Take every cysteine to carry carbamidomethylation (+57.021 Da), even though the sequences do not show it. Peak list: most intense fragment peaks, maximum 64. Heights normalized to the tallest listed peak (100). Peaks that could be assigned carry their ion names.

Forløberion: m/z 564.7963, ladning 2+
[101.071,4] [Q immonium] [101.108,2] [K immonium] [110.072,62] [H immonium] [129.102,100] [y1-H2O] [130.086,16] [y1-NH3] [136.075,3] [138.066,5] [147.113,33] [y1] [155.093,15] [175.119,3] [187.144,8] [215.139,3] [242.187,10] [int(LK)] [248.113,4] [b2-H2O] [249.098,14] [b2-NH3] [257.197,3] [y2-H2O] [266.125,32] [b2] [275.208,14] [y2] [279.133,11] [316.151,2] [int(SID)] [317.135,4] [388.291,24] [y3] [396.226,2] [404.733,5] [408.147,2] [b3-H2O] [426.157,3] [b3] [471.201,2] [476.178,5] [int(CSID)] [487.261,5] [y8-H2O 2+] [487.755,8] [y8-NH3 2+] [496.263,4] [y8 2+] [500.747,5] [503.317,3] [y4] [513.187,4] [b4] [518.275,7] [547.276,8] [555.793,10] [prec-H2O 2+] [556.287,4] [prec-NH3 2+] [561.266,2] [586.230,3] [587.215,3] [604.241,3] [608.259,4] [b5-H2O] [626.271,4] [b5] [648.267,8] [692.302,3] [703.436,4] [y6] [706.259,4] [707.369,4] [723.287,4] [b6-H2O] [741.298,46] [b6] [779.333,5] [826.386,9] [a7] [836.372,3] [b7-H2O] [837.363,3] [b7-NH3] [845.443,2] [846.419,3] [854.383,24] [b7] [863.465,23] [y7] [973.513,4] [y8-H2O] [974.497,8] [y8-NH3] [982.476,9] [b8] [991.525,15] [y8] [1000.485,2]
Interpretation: HQCSIDLKK
Confidence: 99%
Mass error: +2.1 ppm | Explained intensity: 81% | Cleavages seen: 8 of 8 | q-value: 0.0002

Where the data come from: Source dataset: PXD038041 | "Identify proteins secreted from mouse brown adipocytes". Species of origin: Mus musculus. Serum-free conditioned medium (24 h) concentrated with 3-kDa filter; 10 µg SDS-PAGE, <40 kDa region cut into ten bands, in-gel trypsin digestion; nanoLC-MS/MS on Q Exactive, data-dependent top-15. Digestion enzyme: trypsin. Data were collected on Q Exactive.